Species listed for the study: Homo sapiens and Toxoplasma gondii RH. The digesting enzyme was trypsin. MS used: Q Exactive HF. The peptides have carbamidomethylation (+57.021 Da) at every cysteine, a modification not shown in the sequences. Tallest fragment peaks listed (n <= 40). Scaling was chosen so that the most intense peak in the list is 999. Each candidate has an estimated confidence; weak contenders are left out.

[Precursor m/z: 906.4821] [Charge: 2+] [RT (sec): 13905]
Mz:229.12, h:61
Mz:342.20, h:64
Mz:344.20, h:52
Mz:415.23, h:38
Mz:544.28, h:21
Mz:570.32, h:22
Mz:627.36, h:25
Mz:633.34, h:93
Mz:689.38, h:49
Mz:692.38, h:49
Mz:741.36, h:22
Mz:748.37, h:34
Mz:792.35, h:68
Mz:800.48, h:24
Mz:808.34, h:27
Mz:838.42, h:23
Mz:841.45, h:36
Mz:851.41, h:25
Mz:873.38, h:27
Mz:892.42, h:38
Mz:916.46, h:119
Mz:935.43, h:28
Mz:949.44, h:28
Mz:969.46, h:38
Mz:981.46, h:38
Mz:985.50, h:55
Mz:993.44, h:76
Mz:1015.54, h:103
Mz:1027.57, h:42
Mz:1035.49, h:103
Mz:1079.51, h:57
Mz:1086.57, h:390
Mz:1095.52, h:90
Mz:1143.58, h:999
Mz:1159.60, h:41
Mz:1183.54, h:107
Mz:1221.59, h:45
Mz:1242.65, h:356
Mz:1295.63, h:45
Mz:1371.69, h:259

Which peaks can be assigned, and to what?
633.34 -> y5+, 748.37 -> y6+, 1086.57 -> y9+, 1143.58 -> y10+, 1242.65 -> y11+, 1371.69 -> y12+, 229.12 -> b2+, 342.20 -> b3+, 570.32 -> b5+, 344.20 -> internal MVL

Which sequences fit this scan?
1. VELVEVGPQIDMVLDR | confident